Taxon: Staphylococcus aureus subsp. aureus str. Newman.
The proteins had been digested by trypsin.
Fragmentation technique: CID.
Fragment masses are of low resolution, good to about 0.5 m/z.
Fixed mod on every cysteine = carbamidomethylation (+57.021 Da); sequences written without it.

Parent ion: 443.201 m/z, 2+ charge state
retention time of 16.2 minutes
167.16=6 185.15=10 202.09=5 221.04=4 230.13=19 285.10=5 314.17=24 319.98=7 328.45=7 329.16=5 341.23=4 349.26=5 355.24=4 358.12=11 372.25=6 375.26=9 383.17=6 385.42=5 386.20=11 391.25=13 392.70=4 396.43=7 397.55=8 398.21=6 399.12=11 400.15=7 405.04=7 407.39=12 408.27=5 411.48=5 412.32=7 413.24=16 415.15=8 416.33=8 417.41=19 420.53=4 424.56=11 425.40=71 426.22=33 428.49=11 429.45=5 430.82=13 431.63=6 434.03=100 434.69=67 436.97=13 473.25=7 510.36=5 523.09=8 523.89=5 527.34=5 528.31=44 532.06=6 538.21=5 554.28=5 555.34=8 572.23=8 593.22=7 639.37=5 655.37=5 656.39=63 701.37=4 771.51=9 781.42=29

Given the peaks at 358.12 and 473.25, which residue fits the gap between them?
The peaks are 115.13 apart, matching aspartate (D) with residue mass 115.03.

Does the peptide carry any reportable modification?
Yes. Reportable: a heavy SILAC label on R7.

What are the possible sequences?
1. NDQDVER(+10.01), probability 99%

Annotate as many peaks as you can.
mz,ion
434.03,parent-18^2+
656.39,y5
528.31,y4
314.17,y2
230.13,b2
413.24,y3
386.20,y6^2+
358.12,b3
185.15,y1
771.51,y6
572.23,b5
473.25,b4
167.16,y1-18
202.09,a2
639.37,y5-17
510.36,y4-18
554.28,b5-18
701.37,b6
341.23,b3-17

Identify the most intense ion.
You are looking at parent-18^2+ at m/z 434.03, which corresponds to the whole peptide after loss of water.

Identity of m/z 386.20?
The ion observed at m/z 386.20 is y6^2+. It represents the last 6 residues (DQDVER), charge 2+.

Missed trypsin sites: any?
No site was missed.

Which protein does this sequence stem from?
Esterase-like protein (NWMN_2251, A0A0H3KA53), residues 25 to 31.